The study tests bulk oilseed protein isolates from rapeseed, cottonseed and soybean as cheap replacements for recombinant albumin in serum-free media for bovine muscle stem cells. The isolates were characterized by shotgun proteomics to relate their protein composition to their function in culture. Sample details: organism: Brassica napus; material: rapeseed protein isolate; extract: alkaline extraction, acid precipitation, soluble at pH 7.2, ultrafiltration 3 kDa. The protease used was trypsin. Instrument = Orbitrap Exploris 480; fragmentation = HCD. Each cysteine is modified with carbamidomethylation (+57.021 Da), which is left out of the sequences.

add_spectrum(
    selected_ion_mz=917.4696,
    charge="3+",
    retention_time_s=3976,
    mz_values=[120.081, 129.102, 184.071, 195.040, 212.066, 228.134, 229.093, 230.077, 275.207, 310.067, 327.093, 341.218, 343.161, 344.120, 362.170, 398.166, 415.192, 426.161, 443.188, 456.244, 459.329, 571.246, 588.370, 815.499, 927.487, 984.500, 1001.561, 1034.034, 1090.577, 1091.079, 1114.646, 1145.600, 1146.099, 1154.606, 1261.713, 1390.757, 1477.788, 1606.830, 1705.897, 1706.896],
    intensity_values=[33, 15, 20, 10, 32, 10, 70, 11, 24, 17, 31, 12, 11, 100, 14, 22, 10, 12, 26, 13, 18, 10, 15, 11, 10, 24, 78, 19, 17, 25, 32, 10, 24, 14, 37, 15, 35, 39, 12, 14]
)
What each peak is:
mz,ion
275.207,y2
459.329,y4
588.370,y5
815.499,y7
1001.561,y9
1114.646,y10
1261.713,y11
1390.757,y12
1477.788,y13
1606.830,y14
1705.897,y15
984.500,y17++
1034.034,y18++
1090.577,y19++
1154.606,y20++
229.093,b2
344.120,b3
443.188,b4
571.246,b5
129.102,y1-H2O
1145.600,y20-H2O++
1146.099,y20-NH3++
212.066,b2-NH3
327.093,b3-NH3
426.161,b4-NH3
415.192,a4
228.134,internal-VQ
230.077,internal-ND
341.218,internal-VQL
343.161,internal-DVQ
362.170,internal-VDF
456.244,internal-DVQL
120.081,Imm-F
1091.079,y19++ 13C
1706.896,y15 13C
Interpretation: NNDVQLVDFVESEFLGEQVEAIKK
Estimated probability: 99%
Runners-up: -
Modifications: none; Molecular formula: C122H192N30O42; Mass error: +2.2 ppm; Bonds covered: 17 of 23; Order not shown by the fragments: D8-F9, G16-E17, Q18-V19, A21-I22